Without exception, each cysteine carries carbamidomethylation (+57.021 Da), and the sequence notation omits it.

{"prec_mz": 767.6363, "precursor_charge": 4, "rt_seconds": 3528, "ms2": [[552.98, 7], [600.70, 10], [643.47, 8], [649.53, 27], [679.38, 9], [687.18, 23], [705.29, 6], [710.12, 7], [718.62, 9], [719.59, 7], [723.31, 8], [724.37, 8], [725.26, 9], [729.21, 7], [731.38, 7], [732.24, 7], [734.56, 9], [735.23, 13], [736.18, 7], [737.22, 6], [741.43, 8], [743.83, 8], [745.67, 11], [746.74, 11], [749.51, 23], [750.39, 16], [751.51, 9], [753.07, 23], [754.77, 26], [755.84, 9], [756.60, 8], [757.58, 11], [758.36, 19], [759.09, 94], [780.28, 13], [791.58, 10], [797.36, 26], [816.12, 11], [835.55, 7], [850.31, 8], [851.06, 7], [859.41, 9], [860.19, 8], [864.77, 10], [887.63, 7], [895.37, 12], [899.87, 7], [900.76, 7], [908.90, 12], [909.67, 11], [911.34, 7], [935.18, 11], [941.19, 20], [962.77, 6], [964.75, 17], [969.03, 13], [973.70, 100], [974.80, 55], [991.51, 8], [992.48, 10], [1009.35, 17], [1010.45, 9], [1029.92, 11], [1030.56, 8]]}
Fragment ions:
y7 679.38
y8 780.28
b16(2+) 816.12
b17(2+) 859.41
y9 895.37
b18(2+) 908.90
b19(2+) 973.70
y10 1009.35
y10 isotope 1010.45
b20(2+) 1029.92
Plausible peptides:
1. EGTVTLSKNISKSGEVSVELNDTDSSAATK [good, 90%]
Modified residues: none
Chemical formula: C126H215N35O53
Error: -1.4 ppm
Share of listed intensity explained: 22%
Bond coverage: 8 of 29
Observed mass: 3066.516 Da
Order taken from the database: E1-V16, D24-K30

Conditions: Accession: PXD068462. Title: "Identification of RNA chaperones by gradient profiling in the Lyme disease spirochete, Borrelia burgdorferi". The material is from Borreliella burgdorferi. Gradient profiling of Borrelia burgdorferi lysate on a glycerol gradient to find RNA-binding proteins that co-sediment with small RNAs and nascent mRNAs. Proteins in each gradient fraction of one lysate were identified by label-free LC-MS/MS; candidate proteins were then tested for RNA chaperone activity in vitro. Experimental condition: run type: fraction series; strain: B31-5A4; material: cell lysate; medium: BSK-II medium; extract: glycerol gradient 10-40% fraction; fraction: fraction 1. enzyme=trypsin. Fragmentation by CID; spectra measured on LTQ Orbitrap Velos. Fragments were measured at unit resolution, so match them within 0.5 m/z.